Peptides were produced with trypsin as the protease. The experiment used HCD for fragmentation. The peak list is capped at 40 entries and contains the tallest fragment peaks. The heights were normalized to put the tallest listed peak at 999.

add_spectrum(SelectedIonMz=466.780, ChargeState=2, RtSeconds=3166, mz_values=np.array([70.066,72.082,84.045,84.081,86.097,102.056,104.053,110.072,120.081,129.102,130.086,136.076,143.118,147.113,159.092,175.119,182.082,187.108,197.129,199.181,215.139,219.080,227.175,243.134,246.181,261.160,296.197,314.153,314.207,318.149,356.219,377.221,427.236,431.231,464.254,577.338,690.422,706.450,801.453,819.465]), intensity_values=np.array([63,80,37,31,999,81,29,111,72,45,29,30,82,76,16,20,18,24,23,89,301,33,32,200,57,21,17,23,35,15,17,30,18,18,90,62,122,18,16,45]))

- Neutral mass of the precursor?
  Neutral mass = 2 × (m/z − 1.00728) = 931.545 Da.

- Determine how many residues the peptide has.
  Residue count: 8.

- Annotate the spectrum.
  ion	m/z
y1+ +K	147.113
y2+ +V	246.181
y3+ +M	377.221
y4+ +S	464.254
y5+ +L	577.338
y6+ +L	690.422
y7+ +E	819.465
b2+ +LE	243.134
b3+ +L	356.219
y1-H2O+	129.102
y1-NH3+	130.086
y7-H2O+	801.453
a2+	215.139
int(LL-CO)	199.181
int(SM)	219.080
int(LL)	227.175
int(LLS-H2O)	296.197
int(LLS)	314.207
int(SMV)	318.149
int(LSMV)	431.231
imm V	72.082
imm E-H2O	84.045
imm K-NH3	84.081
imm L/I	86.097
imm E	102.056
imm M	104.053

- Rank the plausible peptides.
  LELLSMVK
Probability: 0.99

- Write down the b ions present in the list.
  b2 and b3.